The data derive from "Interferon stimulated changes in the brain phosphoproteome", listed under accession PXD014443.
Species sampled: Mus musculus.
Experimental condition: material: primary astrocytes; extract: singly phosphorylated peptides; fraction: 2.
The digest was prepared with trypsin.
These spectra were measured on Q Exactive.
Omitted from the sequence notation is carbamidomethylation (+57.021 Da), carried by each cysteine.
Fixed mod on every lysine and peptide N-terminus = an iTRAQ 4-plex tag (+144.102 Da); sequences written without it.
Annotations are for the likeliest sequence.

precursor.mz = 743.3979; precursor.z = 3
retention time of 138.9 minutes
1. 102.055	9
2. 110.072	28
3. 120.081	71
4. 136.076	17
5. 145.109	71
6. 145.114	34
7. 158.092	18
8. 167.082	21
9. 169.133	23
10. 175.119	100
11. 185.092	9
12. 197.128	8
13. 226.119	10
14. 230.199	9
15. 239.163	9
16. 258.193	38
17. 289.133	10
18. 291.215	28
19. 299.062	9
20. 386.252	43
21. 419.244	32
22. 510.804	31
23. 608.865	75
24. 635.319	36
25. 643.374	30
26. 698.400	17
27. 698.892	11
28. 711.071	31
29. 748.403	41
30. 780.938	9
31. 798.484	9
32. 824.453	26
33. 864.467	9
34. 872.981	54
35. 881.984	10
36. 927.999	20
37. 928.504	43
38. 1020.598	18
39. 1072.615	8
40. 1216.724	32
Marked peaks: 175.12: y1, 419.24: y3, 635.32: y5, 748.40: y6, 1020.60: y7, 510.80: y7^2, 1216.72: y9, 608.87: y9^2, 258.19: b1, 386.25: b2, 158.09: y1-NH3, 289.13: y2-NH3, 643.37: y10-H3PO4^2, 780.94: y12-H3PO4^2, 824.45: y13-H3PO4^2, 872.98: y14-H3PO4^2, 230.20: a1, 167.08: internal PS-H2O, 169.13: internal PV-CO, 185.09: internal PS, 197.13: internal PV, 226.12: internal QP, 798.48: internal PVKISE, 102.06: Imm-E, 120.08: Imm-F, 145.11: tag ion
Sequence: IQPSFQS[Phospho]PVKISEIMR, 0.98
Modified residues: phosphorylation on S7
Theoretical neutral mass: 2227.1680 Da
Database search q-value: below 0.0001
Protein match: PX domain-containing protein 1 (Pxdc1, Q8JZU6)
Position in protein: 144-159